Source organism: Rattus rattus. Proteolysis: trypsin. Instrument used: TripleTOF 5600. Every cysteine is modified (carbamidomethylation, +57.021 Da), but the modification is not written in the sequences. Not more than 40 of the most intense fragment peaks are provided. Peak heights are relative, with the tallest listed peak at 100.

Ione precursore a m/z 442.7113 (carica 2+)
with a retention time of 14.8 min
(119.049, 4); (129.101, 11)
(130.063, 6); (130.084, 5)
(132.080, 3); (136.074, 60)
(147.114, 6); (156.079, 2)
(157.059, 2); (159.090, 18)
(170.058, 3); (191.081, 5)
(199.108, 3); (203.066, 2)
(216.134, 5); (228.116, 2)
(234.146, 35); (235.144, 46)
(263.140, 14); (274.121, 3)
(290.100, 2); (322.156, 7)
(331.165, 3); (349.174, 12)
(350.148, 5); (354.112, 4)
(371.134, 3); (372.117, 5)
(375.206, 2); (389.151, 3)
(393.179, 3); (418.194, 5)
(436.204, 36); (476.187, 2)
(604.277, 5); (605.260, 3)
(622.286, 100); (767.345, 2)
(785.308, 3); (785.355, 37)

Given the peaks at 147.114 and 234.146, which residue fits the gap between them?
Gap 87.032: serine (S), residue mass 87.032.

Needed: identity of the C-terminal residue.
Residue: lysine (K).

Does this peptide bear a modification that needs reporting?
No.

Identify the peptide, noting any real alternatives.
VYWSDSK, probability 99%

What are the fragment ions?
Y immonium: 136.074
y1: 147.114
W immonium: 159.090
int(SD): 203.066
y2-H2O: 216.134
y2: 234.146
a2: 235.144
b2: 263.140
int(WS): 274.121
int(SDS): 290.100
y3-H2O: 331.165
y3: 349.174
y6^2: 393.179
y4-H2O: 418.194
y4: 436.204
y5-H2O: 604.277
y5-NH3: 605.260
y5: 622.286
y6-H2O: 767.345
y6: 785.355

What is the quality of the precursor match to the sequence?
Since the calculated m/z is 442.7111, the error works out to +0.5 ppm.

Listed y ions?
y1, y2, y3, y4, y5 and y6.

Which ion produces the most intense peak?
m/z 622.286 is y5: the last 5 residues (WSDSK), charge 1+.